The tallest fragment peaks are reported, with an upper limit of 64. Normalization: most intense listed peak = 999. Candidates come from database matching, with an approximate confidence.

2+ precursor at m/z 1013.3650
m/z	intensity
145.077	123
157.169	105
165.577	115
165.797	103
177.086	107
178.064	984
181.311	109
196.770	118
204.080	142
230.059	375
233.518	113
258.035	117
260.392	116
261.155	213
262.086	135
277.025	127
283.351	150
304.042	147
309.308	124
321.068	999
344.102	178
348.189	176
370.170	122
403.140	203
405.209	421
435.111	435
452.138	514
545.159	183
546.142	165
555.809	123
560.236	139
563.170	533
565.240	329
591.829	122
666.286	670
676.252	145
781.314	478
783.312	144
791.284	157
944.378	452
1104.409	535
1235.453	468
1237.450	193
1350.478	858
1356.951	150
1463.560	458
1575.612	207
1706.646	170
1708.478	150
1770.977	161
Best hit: C(+57.02)C(+57.02)NQLDMC(+57.02)YDTC(+57.02)GSNK
P(correct): 99%
Modifications: carbamidomethylation on C1, carbamidomethylation on C2, carbamidomethylation on C8 and carbamidomethylation on C12 | Calculated mass: 2024.7155 Da | Mass error: -0.0 ppm | Matched intensity: 59% | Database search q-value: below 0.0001 | Residues whose order the peaks leave open: N15-K16
Ions assigned: 261.155 [y2], 262.086 [internal TC(+57.02)], 321.068 [b2], 348.189 [y3], 403.140 [internal C(+57.02)NQ], 405.209 [y4], 435.111 [b3], 545.159 [b4-H2O], 546.142 [b4-NH3], 563.170 [b4], 565.240 [y5], 666.286 [y6], 676.252 [b5], 781.314 [y7], 791.284 [b6], 944.378 [y8], 1104.409 [y9], 1235.453 [y10], 1350.478 [y11], 1463.560 [y12]

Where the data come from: Sampled organism(s): Dicentrarchus labrax. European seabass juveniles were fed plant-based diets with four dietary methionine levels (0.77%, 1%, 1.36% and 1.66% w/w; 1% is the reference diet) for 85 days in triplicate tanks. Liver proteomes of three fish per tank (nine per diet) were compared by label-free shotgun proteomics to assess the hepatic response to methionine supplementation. Sample details: material: liver; time: 85 days of feeding. Digested with trypsin. The mass spectrometer was Q Exactive.